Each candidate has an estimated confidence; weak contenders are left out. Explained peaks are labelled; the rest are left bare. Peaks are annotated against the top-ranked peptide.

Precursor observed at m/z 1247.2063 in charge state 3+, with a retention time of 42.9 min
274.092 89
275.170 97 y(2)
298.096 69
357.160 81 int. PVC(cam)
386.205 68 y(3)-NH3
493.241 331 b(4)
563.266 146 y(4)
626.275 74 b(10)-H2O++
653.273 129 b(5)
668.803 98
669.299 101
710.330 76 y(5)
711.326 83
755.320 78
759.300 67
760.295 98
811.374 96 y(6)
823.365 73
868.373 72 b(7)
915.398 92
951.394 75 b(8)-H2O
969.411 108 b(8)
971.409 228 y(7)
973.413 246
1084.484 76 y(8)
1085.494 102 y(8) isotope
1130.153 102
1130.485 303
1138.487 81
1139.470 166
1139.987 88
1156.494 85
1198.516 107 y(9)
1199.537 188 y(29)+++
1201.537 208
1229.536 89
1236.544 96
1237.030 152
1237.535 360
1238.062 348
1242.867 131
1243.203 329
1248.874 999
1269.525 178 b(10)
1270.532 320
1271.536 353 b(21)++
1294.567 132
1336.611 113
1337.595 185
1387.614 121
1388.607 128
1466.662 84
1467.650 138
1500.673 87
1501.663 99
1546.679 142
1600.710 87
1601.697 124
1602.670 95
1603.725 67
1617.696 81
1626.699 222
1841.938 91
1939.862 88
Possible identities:
#1 (fo)-DVLHC(cam)TNTWNPVC(cam)ATDDITYHNIC(cam)TFC(cam)QQK [0.35]
Neutral mass: 3738.597 Da

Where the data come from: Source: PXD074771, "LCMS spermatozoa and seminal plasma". In terms of species, the sample is from Equus caballus. Recorded for this sample: material: spermatozoa (semen pellet). Enzyme used for proteolysis: trypsin. MS/MS on Q Exactive HF, fragmentation by HCD.